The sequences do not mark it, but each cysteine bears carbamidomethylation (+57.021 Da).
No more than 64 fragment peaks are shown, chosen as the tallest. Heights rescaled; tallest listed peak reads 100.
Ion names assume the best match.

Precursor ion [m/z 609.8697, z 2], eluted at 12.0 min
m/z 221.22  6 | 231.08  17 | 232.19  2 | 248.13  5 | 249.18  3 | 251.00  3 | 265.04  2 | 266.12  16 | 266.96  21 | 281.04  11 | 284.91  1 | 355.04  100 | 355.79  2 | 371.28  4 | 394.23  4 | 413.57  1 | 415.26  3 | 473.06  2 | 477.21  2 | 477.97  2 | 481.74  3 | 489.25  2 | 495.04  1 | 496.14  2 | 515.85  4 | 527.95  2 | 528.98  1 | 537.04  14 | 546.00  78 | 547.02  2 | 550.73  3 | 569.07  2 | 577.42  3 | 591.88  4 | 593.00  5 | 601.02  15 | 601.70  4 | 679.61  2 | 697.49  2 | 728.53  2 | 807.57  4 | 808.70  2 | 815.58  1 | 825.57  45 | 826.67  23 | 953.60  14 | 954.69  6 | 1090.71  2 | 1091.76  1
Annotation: 825.57 y7, 953.60 y8, 1090.71 y9, 546.00 y9^2+, 266.12 b2, 394.23 b3, 807.57 y7-H2O, 248.13 b2-H2O, 537.04 b9^2+ or y9-H2O^2+, 601.02 precursor-H2O^2+, 808.70 y7-H2O M+1, 826.67 y7 M+1, 954.69 y8 M+1, 1091.76 y9 M+1
Proposed peptide: KHKPPKVQEK [confident, 99%]
Chemical formula: C55H95N17O14
Precursor error: +0.3 ppm
Matched intensity: 51%
From protein: Alpha-actinin-2 (Actn2, Q9JI91)
Location: 329-338
Observed mass: 1217.725 Da

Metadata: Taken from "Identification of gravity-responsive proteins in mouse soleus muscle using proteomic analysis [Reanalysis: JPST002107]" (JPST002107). Species: Mus musculus. Sample details: strain: C57BL/6J; material: soleus muscle; treatment: hindlimb unloading. The proteins were cleaved with trypsin. Instrument = LTQ Orbitrap Elite. Expect fragment mass errors of up to 0.5 m/z.